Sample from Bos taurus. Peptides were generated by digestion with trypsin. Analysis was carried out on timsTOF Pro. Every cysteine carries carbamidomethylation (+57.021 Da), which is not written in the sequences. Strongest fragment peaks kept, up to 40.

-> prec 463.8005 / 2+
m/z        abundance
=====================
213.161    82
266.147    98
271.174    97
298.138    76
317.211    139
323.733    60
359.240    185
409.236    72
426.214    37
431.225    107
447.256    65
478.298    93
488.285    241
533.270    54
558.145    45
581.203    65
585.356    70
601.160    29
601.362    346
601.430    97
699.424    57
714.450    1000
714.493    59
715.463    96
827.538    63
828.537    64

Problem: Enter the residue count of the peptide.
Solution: Residues: 8.

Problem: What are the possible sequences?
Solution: VLLLEALR 99%

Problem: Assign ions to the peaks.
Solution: b2 at 213.161 | y2-NH3 at 271.174 | y3 at 359.240 | y4 at 488.285 | y5 at 601.362 | y6 at 714.450 | y7 at 827.538 | y7 isotope at 828.537

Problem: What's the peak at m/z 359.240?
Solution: The m/z 359.240 peak is y3, meaning the last 3 residues (ALR), charge 1+.

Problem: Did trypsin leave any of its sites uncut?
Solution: Zero.

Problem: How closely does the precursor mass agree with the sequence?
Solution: m/z calculated: 463.8053. Resulting error: -10.4 ppm.

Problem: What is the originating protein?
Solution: GH3 domain containing (GHDC, F1MRP0), residues 183 to 190; number of other genes with the same peptide: 1.